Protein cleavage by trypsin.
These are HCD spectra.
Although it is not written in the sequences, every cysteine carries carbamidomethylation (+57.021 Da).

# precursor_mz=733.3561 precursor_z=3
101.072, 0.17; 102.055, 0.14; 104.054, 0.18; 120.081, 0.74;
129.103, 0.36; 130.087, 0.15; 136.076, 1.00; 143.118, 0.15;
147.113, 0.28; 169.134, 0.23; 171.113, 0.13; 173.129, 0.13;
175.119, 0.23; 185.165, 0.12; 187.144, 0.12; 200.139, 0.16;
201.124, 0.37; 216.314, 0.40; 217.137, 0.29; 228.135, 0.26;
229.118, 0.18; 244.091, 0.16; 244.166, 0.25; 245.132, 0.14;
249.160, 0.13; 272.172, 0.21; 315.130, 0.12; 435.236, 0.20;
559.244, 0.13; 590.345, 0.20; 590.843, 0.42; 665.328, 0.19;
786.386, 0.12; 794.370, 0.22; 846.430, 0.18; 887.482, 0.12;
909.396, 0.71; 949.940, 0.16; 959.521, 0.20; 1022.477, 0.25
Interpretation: LMNEAININYIDETEYPR
Estimated confidence: almost certain
Modified residues: none; Formula: C96H148N24O33S; Calculated monoisotopic mass: 2197.0361 Da; Mass error: +4.7 ppm; Matched intensity: 41%; Cleavages seen: 9 of 17; Measured neutral mass: 2197.046 Da; Residues whose order the peaks leave open: L1-M2, N3-N7, I8-Y10, T14-E15
Peak annotations:
  102.055 imm. E
  104.054 imm. M
  136.076 imm. Y
  175.119 y1
  217.137 a2
  245.132 b2
  272.172 y2
  315.130 int NEA
  435.236 y3
  665.328 y5
  786.386 b7
  794.370 y6
  909.396 y7
  1022.477 y8